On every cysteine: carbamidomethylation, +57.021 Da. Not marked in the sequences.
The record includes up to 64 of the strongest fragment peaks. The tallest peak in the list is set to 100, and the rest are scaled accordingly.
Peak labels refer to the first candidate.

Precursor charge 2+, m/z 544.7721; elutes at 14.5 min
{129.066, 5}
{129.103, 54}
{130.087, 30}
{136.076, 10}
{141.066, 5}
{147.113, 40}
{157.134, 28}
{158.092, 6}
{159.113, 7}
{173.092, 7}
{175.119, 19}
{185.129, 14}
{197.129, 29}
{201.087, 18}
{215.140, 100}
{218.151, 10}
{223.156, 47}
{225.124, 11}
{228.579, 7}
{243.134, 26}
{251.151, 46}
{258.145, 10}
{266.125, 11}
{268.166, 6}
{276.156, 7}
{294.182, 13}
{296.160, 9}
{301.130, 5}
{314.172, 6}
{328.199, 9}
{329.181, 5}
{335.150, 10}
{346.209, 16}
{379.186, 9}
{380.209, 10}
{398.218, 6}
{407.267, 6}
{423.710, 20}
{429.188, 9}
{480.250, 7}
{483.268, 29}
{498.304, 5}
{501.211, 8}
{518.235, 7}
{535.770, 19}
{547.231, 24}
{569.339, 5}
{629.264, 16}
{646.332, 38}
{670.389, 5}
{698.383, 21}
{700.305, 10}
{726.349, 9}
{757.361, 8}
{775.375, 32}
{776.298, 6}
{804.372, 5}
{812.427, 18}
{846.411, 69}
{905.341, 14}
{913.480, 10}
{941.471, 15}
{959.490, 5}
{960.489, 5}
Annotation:
y(1)	147.113
y(2)	218.151
y(3)	346.209
y(4)	483.268
y(5)	646.332
y(6)	775.375
y(7)	846.411
y(7)(2+)	423.710
y(8)	959.490
y(8)(2+)	480.250
b(2)	243.134
b(3)	314.172
y(1)-H2O	129.103
y(1)-NH3	130.087
y(3)-H2O	328.199
y(3)-NH3	329.181
y(6)-H2O	757.361
y(6)-H2O(2+)	379.186
b(2)-H2O	225.124
b(3)-H2O	296.160
a(2)	215.140
p-H2O(2+)	535.770
int. LA-CO	157.134
int. AE-CO	173.092
int. LA	185.129
int. AE	201.087
int. HQ	266.125
int. YH	301.130
int. YHQ	429.188
int. AEYH	501.211
immonium Y	136.076
y(8)+i	960.489
Likeliest peptide: ELAEYHQAK
Assignment confidence: 0.99
Other candidates: nothing close
Monoisotopic mass: 1087.5298 Da; Mass error: -0.2 ppm; Matched intensity: 62%; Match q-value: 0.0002; From protein: Centriole and centriolar satellite protein OFD1 (OFD1, O75665); Location: 146-154; Protein's organism: Homo sapiens; Precursor neutral mass: 1087.530 Da
Another precursor seems to contribute: VRIEAENEK, charge 2, m/z 544.29; its peaks: y(2) 276.156, b(4) 498.304, b(5) 569.339, b(6) 698.383, b(7) 812.427, b(8) 941.471

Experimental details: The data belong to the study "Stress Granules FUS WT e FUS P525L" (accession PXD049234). Sample: Homo sapiens. Recorded for this sample: material: stress granule immunoprecipitate; genotype: FUS wild type; treatment: anti-GFP pull-down (GFP-G3BP1); stress: sodium arsenite 0.5 mM. Digestion: trypsin. Mass spectrometer Orbitrap Exploris 480, fragmentation HCD.